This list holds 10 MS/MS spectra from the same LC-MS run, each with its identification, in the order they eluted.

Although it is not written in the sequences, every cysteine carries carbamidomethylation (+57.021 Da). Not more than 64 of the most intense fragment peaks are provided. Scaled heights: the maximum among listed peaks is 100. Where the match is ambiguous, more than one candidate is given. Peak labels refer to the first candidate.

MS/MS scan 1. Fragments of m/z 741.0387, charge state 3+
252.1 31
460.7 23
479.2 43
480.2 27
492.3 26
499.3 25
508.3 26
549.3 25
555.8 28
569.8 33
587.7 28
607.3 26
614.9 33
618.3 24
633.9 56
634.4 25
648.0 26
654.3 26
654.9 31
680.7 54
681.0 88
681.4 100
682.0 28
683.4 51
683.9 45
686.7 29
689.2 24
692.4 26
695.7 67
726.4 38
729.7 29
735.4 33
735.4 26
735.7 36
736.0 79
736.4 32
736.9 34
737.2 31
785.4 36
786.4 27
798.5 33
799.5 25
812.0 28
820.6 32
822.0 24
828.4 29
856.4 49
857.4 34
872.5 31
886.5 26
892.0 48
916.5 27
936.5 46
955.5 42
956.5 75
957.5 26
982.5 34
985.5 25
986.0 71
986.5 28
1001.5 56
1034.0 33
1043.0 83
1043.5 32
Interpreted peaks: y5 654.3, y6 +M 785.4, y7 +A 856.4, y8 +V 955.5, y16²⁺ 936.5, y17²⁺ +V 986.0, y18²⁺ +N 1043.0, y18³⁺ 695.7, b2 +HN 252.1, b10²⁺ 569.8, b11²⁺ +K 633.9, b12²⁺ +V 683.4, b16²⁺ 892.0, b17²⁺ +E 956.5, b18³⁺ +Q 681.0, y4-H2O 549.3, prec-H2O³⁺ 735.4, y7 iso1 857.4
Suggested sequence: HNVGLSKCEIKVAMSKEQY (prob. 0.99)

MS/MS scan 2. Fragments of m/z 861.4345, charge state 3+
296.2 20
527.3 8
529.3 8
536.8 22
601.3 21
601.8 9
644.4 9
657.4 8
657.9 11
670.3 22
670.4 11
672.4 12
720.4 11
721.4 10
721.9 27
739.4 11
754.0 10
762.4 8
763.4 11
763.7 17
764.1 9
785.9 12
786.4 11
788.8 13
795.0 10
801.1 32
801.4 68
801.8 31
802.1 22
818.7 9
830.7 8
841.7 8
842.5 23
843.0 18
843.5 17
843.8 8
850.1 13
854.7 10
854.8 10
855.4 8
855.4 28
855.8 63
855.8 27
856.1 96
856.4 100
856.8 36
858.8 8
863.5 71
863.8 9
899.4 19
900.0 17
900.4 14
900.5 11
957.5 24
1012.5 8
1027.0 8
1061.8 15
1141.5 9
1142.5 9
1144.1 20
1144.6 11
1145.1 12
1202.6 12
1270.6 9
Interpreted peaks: y2 +NY 296.2, y5 +RFA 670.3, y7 +ND 899.4, y8 +L 1012.5, y9 +E 1141.5, b5 601.3, b11²⁺ 657.4, b13²⁺ +QE 785.9, b14²⁺ +L 842.5, b16²⁺ +ND 957.5, b19²⁺ +RFA 1144.1, b20³⁺ +N 801.4, b9-H2O²⁺ 527.3, prec-H2O³⁺ 855.8
Suggested sequence: KNTRTNEKVELQELNDRFANY (prob. 0.90)

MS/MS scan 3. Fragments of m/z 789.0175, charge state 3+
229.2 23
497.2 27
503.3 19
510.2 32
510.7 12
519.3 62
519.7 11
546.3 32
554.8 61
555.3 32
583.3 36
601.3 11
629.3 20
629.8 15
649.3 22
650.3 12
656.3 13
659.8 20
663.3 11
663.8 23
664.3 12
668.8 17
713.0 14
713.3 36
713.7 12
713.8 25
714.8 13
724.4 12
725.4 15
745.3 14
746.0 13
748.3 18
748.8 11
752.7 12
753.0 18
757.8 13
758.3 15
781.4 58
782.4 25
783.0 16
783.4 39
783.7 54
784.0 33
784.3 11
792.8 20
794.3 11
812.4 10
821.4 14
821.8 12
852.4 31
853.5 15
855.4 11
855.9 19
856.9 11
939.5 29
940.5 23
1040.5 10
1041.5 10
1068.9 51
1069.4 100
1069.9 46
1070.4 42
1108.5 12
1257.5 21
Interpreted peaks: y2 +PL 229.2, y6 724.4, y7 +G 781.4, y8 +A 852.4, y9 +S 939.5, y10 +T 1040.5, y12 +GC 1257.5, y12²⁺ 629.3, b4 503.3, b9²⁺ 519.3, b10 +A 1108.5, b10²⁺ 554.8, b11²⁺ +G 583.3, b12²⁺ +C 663.3, b13²⁺ +T 713.8, b15²⁺ +SA 792.8, b20²⁺ 1069.4, b20³⁺ 713.3, b14-H2O²⁺ 748.3, b15-H2O²⁺ 784.0, b16-H2O²⁺ 812.4, a7 794.3, prec-H2O³⁺ 783.4, y7 iso1 782.4, y8 iso1 853.5
Suggested sequence: HVHEFGDNTAGCTSAGPHFNPL (prob. 0.99)

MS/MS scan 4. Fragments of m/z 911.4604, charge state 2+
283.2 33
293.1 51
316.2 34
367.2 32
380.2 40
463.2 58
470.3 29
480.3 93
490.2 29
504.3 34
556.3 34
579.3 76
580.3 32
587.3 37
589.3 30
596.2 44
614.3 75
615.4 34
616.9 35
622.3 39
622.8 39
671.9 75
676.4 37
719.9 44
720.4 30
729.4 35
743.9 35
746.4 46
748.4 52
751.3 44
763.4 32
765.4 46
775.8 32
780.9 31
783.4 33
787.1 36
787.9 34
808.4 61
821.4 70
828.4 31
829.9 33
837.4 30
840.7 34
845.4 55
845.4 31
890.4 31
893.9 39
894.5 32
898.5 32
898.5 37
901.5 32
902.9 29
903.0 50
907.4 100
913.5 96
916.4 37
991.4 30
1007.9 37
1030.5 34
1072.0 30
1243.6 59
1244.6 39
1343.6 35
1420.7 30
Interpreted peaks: y3 +GQY 367.2, y4 +L 480.3, y5 +V 579.3, y13 1420.7, b7 845.4, b8 +A 916.4, b9 +N 1030.5, b11 +NV 1243.6, b7-NH3 828.4, y5 iso1 580.3, b11 iso1 1244.6
Suggested sequence: KCISEVQANNVVLGQY (prob. 0.90)

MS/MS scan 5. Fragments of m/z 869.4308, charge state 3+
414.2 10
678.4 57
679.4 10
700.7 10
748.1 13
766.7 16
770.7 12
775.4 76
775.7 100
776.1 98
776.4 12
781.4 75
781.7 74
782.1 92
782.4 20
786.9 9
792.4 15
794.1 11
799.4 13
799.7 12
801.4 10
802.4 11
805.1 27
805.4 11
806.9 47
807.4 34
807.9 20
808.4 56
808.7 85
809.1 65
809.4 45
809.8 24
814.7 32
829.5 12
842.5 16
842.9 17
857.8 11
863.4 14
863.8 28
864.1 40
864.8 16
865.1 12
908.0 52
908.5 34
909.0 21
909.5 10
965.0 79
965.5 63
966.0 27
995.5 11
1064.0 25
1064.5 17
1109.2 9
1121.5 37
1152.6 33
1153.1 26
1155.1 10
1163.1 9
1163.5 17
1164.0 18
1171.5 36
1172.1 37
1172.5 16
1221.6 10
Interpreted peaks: y6 678.4, y7 +N 792.4, y11 1221.6, b7 829.5, b15²⁺ 806.9, b16²⁺ +A 842.5, b17²⁺ +M 908.0, b18²⁺ +N 965.0, b20²⁺ +PT 1064.0, b21²⁺ +N 1121.5, b22²⁺ +T 1172.1, b22³⁺ 781.7, b23³⁺ +V 814.7, prec-H2O³⁺ 863.8, y6 iso1 679.4
Suggested sequence: TDTERLIGDAAKNQVAMNPTNTVF (prob. 0.90)

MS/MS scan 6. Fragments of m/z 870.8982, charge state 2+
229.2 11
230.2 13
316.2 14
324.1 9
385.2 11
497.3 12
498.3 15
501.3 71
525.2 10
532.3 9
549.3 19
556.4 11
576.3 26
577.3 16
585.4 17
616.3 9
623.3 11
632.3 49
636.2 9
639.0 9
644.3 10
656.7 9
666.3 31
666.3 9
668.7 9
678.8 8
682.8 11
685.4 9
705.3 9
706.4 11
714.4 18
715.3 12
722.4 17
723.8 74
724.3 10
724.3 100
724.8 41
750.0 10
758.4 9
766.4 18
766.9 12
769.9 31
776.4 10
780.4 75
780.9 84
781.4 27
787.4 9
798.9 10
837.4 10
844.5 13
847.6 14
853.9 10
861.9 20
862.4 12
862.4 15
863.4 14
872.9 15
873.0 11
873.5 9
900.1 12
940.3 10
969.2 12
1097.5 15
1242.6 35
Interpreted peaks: y4 497.3, y5 +F 644.3, y11²⁺ 678.8, b3 +RDL 385.2, b4 +I 498.3, b5 +S 585.4, b6 +H 722.4, b7 +D 837.4, b9 +EM 1097.5, b11²⁺ +FS 666.3, b12²⁺ +D 723.8, b13²⁺ +I 780.4, b6-NH3 705.3, prec-H2O²⁺ 861.9
Suggested sequence: RDLISHDEMFSDIY (prob. 0.99)

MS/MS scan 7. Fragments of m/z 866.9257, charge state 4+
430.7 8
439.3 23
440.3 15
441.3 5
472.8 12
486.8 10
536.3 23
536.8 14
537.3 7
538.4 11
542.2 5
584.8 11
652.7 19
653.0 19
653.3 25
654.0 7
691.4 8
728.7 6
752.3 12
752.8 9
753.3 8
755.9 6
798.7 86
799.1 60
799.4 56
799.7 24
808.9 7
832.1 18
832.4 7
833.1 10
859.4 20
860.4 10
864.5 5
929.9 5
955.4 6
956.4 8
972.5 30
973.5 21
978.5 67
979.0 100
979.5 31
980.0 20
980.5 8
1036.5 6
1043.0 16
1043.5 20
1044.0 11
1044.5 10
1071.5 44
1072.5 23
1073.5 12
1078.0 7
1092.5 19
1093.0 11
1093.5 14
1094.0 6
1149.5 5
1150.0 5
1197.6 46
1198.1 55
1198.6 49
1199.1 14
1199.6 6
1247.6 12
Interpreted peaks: y12²⁺ 752.3, y13²⁺ +L 808.9, y15²⁺ +EI 929.9, y16²⁺ +P 979.0, y16³⁺ 653.0, y17²⁺ +E 1043.0, y18²⁺ +V 1092.5, y20²⁺ +PI 1198.1, y20³⁺ 798.7, y21²⁺ +V 1247.6, y21³⁺ 832.1, b8 859.4, b9 +I 972.5, b10 +V 1071.5, b5-H2O 542.2, b9-NH3 955.4, b8 iso1 860.4, b9 iso1 973.5, b10 iso1 1072.5
Suggested sequence: ASICQQNGIVPIVEPEILPDGDHDLKRCQY (prob. 0.90)

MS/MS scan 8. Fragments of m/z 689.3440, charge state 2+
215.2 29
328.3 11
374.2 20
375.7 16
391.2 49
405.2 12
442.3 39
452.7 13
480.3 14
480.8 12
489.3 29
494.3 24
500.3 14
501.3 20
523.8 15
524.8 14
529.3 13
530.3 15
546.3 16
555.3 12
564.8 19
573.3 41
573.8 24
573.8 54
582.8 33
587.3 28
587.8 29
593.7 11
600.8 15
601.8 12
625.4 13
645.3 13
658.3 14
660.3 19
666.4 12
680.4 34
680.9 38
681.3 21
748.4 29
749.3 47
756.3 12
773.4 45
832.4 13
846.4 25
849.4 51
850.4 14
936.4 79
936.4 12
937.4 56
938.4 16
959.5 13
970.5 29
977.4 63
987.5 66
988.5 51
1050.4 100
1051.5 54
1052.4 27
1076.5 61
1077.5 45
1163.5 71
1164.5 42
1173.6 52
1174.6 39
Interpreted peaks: y2 +WW 391.2, y5 +NKD 748.4, y6 +T 849.4, y7 +S 936.4, y8 +N 1050.4, y9 +L 1163.5, b2 +TL 215.2, b3 +L 328.3, b4 +N 442.3, b5 +S 529.3, b9 987.5, b9²⁺ 494.3, b10 +W 1173.6, b10²⁺ 587.3, y6-NH3 832.4, b9-NH3 970.5, a5 501.3, prec-H2O²⁺ 680.4, y6 iso1 850.4, b9 iso1 988.5, y8 iso1 1051.5, y9 iso1 1164.5, b10 iso1 1174.6
Suggested sequence: TLLNSTNKDWW (prob. 0.99)

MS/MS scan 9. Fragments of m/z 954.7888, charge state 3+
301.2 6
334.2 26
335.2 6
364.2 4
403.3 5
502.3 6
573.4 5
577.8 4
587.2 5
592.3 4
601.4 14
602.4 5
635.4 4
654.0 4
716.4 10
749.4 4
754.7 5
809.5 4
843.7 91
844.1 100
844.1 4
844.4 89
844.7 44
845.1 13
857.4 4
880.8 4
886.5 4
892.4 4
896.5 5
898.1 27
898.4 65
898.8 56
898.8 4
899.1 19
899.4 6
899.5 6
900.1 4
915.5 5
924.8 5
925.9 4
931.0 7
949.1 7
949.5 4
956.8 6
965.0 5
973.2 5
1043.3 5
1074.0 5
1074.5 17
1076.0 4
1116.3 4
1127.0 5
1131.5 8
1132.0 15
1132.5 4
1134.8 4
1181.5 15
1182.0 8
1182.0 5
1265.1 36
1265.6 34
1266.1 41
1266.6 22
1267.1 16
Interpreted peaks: y5 592.3, y19²⁺ 1074.5, y20²⁺ +D 1132.0, y21²⁺ +V 1181.5, y23²⁺ +PA 1265.1, y23³⁺ 844.1, y24³⁺ +Y 898.4, b3 +GIY 334.2, b5 +PA 502.3, b6 +V 601.4, b7 +D 716.4, b18²⁺ 973.2, b6 iso1 602.4
Suggested sequence: GIYPAVDPLDSTSRIM(+15.99)DPNIVGSEHY (prob. 0.90)

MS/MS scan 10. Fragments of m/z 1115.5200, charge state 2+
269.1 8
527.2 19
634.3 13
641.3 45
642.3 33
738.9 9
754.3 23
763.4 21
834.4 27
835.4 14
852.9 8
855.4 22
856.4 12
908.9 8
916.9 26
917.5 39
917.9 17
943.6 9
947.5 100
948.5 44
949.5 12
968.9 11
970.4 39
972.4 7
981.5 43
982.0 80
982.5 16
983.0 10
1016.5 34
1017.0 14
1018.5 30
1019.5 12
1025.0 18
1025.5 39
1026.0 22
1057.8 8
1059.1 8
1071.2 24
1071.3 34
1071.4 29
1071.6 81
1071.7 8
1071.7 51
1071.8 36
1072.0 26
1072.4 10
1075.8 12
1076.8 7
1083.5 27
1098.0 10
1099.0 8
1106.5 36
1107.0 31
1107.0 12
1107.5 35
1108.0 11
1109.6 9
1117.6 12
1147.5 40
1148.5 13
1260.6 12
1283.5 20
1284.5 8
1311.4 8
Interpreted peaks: y2 +SY 269.1, y4 +EE 527.2, y5 +N 641.3, y6 +L 754.3, y7 +T 855.4, y8 +D 970.4, y9 +L 1083.5, y11 +AE 1283.5, b6 634.3, b7 +E 763.4, b8 +A 834.4, b9 +I 947.5, b10 +A 1018.5, b11 +E 1147.5, b12 +L 1260.6, b14²⁺ +DT 738.9, b17²⁺ +LNE 916.9, b18²⁺ +E 981.5, b19²⁺ +S 1025.0, b18-H2O²⁺ 972.4, prec-H2O²⁺ 1106.5, b8 iso1 835.4, y7 iso1 856.4, b9 iso1 948.5, b10 iso1 1019.5, b11 iso1 1148.5, y11 iso1 1284.5
Suggested sequence: AKTAFDEAIAELDTLNEESY (prob. 0.99)

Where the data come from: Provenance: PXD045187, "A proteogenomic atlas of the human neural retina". The sample under study is from Homo sapiens. The sample: material: neural retina; clinical group: healthy (no visual impairment). The peptides come from proteins digested with chymotrypsin. Instrument: timsTOF Pro 2. Fragment tolerance: 0.5 m/z.